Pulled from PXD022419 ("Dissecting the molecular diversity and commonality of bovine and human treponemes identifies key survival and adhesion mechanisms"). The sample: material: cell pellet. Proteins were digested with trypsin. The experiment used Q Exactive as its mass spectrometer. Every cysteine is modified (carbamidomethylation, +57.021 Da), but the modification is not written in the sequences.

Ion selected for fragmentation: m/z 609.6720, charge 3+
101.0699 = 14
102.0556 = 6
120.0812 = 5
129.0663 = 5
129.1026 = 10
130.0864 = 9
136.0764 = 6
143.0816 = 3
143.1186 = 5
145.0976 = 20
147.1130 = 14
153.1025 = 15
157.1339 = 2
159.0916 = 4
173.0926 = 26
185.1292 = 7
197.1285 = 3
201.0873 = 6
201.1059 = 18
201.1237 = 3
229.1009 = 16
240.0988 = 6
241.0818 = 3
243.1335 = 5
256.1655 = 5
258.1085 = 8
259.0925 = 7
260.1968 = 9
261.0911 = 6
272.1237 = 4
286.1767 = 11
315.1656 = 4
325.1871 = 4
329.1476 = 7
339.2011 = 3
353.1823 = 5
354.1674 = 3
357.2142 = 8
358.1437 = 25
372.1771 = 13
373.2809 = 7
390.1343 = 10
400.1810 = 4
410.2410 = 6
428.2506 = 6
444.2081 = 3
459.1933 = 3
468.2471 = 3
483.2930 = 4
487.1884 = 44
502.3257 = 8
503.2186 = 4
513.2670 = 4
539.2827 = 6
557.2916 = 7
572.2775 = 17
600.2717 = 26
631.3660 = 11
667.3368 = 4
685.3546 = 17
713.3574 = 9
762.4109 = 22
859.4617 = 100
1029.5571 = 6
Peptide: TALAAEQLGIPMEELLK (confidence 99%)
Mass error: +4.5 ppm
Share of listed intensity explained: 86%
Measured neutral mass: 1825.994 Da
Order not shown by the fragments: T1-A2, G9-I10
Identified fragments: y1 = 147.1130, y2 = 260.1968, y3 = 373.2809, y4 = 502.3257, y5 = 631.3660, y6 = 762.4109, y7 = 859.4617, y9 = 1029.5571, b2 = 173.0926, b3 = 286.1767, b4 = 357.2142, b5 = 428.2506, b6 = 557.2916, b7 = 685.3546, y1-18 = 129.1026, y1-17 = 130.0864, b4-18 = 339.2011, b5-18 = 410.2410, b6-18 = 539.2827, b7-18 = 667.3368, a2 = 145.0976, int. AA = 143.0816, int. AL-28 = 157.1339, int. AL = 185.1292, int. AE = 201.0873, int. PM-28 = 201.1059, int. PM = 229.1009, int. EQ-18 = 240.0988, int. EE-18 = 241.0818, int. EL = 243.1335, int. ALA = 256.1655, int. EQ = 258.1085, int. EE = 259.0925, int. ME = 261.0911, int. AAE = 272.1237, int. AEQ = 329.1476, int. EEL-18 = 354.1674, int. PME = 358.1437, int. EEL = 372.1771, int. MEE = 390.1343, int. AAEQ = 400.1810, int. PMEE = 487.1884, int. MEEL = 503.2186, int. PMEEL = 600.2717, int. PMEELL = 713.3574, imm(Q) = 101.0699, imm(E) = 102.0556